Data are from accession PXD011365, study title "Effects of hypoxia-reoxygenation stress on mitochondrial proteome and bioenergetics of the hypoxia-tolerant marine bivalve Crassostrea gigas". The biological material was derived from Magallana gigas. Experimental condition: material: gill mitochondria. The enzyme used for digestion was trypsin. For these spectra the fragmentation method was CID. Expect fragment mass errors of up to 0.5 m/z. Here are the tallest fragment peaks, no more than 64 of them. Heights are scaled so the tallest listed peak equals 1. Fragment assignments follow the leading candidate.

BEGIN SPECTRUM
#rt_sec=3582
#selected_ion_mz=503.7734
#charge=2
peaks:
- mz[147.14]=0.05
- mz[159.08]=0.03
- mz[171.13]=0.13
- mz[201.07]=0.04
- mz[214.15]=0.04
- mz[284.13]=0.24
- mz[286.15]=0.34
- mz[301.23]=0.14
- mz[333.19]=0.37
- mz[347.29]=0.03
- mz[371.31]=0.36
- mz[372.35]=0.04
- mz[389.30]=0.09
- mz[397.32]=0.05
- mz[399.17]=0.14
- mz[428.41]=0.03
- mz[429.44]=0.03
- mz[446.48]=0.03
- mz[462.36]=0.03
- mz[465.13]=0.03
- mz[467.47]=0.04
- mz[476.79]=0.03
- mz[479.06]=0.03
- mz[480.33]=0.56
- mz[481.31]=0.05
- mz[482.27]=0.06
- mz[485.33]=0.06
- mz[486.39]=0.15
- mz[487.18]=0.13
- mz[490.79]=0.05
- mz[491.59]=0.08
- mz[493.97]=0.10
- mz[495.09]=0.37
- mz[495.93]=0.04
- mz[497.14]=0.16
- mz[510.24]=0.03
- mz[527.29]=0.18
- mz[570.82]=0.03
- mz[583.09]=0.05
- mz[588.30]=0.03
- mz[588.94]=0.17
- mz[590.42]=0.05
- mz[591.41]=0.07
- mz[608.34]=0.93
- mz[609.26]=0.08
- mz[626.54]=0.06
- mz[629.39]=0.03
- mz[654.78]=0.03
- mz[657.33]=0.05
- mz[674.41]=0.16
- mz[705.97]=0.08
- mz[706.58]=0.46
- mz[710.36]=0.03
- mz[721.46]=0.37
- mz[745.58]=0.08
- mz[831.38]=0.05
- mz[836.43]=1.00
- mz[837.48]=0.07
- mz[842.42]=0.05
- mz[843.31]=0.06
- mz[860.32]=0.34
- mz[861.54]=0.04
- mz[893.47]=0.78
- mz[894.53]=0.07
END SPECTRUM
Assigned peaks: 147.14 is y1; 333.19 is y2; 480.33 is y3; 608.34 is y4; 721.46 is y5; 836.43 is y6; 893.47 is y7; 171.13 is b2; 286.15 is b3; 399.17 is b4; 527.29 is b5; 674.41 is b6; 860.32 is b7; 462.36 is y3-H2O; 510.24 is b5-NH3; 657.33 is b6-NH3; 842.42 is b7-H2O; 495.09 is parent-H2O^2; 159.08 is immonium W; 481.31 is y3 M+1; 609.26 is y4 M+1; 837.48 is y6 M+1; 894.53 is y7 M+1
Call: LGDIQFWK
ID confidence: 0.99
PTMs: none
Calculated monoisotopic mass: 1005.5284 Da
Precursor error: +3.9 ppm
Bond coverage: 7 of 7
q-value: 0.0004
Order not fixed by the main ion series: none